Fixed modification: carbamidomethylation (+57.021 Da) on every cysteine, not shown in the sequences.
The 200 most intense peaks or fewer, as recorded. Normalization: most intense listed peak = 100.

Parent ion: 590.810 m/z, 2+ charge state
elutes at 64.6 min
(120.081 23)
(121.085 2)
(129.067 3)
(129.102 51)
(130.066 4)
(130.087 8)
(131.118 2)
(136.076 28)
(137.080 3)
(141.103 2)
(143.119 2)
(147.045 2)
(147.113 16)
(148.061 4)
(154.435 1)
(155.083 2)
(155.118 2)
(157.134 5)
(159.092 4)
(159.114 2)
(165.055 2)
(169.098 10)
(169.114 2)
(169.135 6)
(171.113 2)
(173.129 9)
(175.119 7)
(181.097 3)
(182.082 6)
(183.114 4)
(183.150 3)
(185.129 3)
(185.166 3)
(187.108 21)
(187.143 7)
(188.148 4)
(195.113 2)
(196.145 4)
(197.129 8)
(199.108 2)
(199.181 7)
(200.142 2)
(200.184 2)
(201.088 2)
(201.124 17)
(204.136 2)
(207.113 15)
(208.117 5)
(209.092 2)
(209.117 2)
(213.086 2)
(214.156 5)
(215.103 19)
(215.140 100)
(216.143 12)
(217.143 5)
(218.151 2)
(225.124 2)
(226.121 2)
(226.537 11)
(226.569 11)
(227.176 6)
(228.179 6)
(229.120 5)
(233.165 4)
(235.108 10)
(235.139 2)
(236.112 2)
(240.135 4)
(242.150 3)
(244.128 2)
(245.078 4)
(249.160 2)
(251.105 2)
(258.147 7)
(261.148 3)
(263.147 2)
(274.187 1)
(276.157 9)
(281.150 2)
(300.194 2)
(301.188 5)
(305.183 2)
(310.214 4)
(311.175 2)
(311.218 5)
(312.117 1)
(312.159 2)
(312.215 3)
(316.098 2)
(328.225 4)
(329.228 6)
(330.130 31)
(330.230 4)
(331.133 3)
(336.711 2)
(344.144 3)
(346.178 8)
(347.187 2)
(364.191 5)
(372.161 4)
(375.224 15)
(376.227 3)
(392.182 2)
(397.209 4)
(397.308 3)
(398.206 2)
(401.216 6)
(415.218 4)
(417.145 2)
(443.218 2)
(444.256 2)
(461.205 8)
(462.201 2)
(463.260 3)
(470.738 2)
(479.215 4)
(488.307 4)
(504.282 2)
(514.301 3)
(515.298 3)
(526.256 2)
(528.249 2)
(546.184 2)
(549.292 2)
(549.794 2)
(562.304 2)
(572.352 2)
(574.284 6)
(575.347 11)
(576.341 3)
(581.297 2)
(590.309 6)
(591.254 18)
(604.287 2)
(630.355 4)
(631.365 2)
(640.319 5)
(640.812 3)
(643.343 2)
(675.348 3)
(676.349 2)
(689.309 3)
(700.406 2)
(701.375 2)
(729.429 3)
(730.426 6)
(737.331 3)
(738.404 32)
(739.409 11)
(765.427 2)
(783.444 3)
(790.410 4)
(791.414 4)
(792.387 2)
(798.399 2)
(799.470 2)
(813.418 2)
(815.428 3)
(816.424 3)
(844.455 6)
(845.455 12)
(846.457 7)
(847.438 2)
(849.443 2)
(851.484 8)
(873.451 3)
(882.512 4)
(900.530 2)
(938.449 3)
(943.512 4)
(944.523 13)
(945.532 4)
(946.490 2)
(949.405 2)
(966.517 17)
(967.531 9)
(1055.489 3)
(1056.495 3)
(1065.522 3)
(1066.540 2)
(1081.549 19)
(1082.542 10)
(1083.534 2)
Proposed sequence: VDDIYSIVEK (99%)
Mods: none
Intensity explained: 32%
Bond coverage: 9 of 9
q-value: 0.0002
Source protein: Glycine--tRNA ligase beta subunit (glyS, H9UCQ5)
Protein positions: 471-480
Protein's organism: Fervidobacterium pennivorans
Marked peaks:
147.113,y1
276.157,y2
375.224,y3
488.307,y4
575.347,y5
738.404,y6
851.484,y7
966.517,y8
1081.549,y9
215.103,b2
330.130,b3
443.218,b4
129.102,y1-H2O
130.087,y1-NH3
258.147,y2-H2O
312.117,b3-H2O
187.108,a2
415.218,a4
300.194,SIV internal
344.144,DDI internal
392.182,DIY internal
463.260,YSIV internal
479.215,DIYS internal
136.076,Imm-Y
137.080,Imm-Y isotope
331.133,b3 isotope
376.227,y3 isotope
739.409,y6 isotope

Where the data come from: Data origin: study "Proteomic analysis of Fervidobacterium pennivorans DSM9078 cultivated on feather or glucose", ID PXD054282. This sample is of Fervidobacterium pennivorans DSM 9078 origin. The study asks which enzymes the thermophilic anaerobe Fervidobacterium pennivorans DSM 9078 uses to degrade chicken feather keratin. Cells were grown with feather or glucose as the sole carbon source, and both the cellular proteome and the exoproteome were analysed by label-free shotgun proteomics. Sample details: strain: DSM 9078; genome: CP003260. Cleaved with trypsin. Instrument for these spectra: Orbitrap Exploris 480.